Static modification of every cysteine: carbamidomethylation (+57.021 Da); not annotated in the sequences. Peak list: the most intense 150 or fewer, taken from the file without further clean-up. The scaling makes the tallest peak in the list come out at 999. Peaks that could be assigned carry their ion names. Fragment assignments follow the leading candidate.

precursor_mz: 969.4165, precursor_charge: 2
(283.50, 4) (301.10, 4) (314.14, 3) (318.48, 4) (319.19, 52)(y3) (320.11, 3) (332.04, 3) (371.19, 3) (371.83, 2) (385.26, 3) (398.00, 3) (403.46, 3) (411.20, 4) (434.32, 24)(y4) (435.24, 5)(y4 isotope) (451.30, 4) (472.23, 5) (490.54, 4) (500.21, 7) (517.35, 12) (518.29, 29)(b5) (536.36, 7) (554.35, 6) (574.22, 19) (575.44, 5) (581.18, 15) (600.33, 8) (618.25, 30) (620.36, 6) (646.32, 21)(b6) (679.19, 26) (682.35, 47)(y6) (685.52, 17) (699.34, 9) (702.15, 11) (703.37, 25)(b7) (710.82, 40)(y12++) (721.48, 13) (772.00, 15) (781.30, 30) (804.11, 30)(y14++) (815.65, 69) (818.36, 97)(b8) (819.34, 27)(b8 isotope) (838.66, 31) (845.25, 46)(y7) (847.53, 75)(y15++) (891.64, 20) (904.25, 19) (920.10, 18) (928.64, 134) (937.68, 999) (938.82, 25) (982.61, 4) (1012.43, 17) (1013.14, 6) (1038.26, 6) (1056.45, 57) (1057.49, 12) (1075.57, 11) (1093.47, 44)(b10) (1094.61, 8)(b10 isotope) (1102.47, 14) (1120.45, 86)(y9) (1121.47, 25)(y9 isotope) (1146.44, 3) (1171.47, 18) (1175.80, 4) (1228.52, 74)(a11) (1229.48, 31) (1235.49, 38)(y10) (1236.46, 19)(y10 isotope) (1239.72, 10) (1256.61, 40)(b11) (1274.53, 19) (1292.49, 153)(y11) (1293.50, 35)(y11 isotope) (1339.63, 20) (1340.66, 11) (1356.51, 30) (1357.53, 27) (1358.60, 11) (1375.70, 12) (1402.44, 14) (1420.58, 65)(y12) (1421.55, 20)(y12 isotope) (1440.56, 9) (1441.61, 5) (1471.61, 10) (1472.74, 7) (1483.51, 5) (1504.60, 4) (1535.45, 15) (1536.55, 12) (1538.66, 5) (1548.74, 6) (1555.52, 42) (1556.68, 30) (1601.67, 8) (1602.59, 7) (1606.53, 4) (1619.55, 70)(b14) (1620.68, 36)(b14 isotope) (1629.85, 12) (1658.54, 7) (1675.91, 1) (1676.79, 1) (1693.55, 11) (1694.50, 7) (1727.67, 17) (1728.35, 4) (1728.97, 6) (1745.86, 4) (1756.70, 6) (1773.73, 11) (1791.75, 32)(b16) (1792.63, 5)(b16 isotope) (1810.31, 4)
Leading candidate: MLSADKGDFQYTM[+15.9949]DGDK
Confidence: confident
Modified residues: oxidation on M13; Calculated monoisotopic mass: 1936.8183 Da; Precursor error: +0.1 ppm; Explained intensity: 37%; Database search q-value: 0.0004; Organism: Bacillus subtilis; Order not fixed by the main ion series: M1-L2, A4-D5, F9-Q10, T12-M13, G15-D16

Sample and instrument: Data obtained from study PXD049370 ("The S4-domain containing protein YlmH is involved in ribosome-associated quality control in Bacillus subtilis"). The sample comes from Bacillus subtilis subsp. subtilis str. 168. Experimental condition: strain: 168; material: cells; medium: LB; extract: anti-FLAG affinity pull-down, in-gel tryptic digest. Enzyme used for proteolysis: trypsin. The mass spectrometer was Q Exactive Plus. Fragment m/z values are accurate only to about 0.5.